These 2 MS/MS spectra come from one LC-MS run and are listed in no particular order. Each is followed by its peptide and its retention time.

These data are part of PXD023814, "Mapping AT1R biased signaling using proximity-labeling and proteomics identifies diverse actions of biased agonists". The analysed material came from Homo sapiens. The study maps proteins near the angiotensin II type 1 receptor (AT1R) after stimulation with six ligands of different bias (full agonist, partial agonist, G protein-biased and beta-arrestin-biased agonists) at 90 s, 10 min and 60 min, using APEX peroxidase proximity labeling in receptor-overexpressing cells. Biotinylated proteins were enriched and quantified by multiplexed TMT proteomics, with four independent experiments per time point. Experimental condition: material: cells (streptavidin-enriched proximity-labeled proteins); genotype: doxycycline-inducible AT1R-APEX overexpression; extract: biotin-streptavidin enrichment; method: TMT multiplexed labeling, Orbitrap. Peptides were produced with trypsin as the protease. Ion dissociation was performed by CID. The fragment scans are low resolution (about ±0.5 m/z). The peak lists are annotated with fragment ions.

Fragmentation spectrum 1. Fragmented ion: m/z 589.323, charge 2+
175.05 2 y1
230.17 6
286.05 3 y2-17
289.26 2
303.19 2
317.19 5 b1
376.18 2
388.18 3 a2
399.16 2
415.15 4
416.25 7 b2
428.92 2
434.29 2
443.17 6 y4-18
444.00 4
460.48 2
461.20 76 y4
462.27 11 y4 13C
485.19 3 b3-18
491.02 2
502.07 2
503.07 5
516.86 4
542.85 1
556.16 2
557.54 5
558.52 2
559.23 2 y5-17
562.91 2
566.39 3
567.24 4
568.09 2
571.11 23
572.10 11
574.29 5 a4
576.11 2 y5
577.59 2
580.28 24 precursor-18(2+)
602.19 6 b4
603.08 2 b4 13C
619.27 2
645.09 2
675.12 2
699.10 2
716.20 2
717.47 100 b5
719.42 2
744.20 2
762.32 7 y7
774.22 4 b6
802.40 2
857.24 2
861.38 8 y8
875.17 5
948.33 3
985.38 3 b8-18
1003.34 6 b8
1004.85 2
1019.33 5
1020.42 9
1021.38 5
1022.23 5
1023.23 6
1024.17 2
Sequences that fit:
* (tmt)-SVSVDGTQR: 99%
Retention time: 10.5 min

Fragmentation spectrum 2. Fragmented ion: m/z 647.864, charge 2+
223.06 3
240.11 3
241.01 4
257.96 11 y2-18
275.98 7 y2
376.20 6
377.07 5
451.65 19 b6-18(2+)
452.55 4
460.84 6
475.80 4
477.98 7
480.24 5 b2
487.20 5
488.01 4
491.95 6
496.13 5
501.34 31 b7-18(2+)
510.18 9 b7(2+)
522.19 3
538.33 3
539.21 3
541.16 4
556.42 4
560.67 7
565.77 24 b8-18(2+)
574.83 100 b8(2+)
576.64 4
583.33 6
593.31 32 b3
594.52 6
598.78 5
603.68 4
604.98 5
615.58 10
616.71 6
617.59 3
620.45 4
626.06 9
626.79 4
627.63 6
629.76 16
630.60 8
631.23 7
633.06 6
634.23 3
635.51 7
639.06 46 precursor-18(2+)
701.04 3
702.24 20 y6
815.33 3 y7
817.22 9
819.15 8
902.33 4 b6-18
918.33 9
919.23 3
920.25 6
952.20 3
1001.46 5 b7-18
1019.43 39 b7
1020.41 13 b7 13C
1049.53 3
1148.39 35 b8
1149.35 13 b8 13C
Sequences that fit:
* (tmt)-IHLPETVEQ: 99%
Retention time: 53.4 min